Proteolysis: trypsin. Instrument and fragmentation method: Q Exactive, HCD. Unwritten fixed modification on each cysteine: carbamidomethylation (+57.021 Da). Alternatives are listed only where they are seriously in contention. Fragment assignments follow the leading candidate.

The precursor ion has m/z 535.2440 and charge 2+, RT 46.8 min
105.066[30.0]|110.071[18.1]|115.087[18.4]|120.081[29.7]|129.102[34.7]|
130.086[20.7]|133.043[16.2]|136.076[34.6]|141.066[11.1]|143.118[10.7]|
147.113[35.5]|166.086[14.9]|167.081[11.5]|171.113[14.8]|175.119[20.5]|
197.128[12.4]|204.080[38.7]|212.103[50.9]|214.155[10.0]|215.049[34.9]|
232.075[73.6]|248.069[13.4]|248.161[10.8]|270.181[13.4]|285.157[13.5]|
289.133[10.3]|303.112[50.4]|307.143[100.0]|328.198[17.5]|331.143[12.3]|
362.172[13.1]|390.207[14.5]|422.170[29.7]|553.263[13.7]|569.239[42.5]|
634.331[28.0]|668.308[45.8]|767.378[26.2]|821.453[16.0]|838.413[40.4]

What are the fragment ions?
120.08 is imm F, 129.10 is y1-18, 130.09 is y1-17, 133.04 is imm C(cam), 143.12 is internal AV-28, 147.11 is y1, 171.11 is internal AV, 204.08 is a2, 232.08 is b2, 270.18 is internal AVV, 289.13 is y2-18, 303.11 is b3, 307.14 is y2, 331.14 is internal CAV, 362.17 is internal VFD, 422.17 is y3, 569.24 is y4, 668.31 is y5, 767.38 is y6, 838.41 is y7

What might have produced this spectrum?
ACAVVFDCK
Posterior probability: 99%

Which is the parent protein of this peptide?
GTP-binding protein REM 1 (REM1, O75628, Homo sapiens), residues 212 to 220; it is shared, with other genes numbering 5.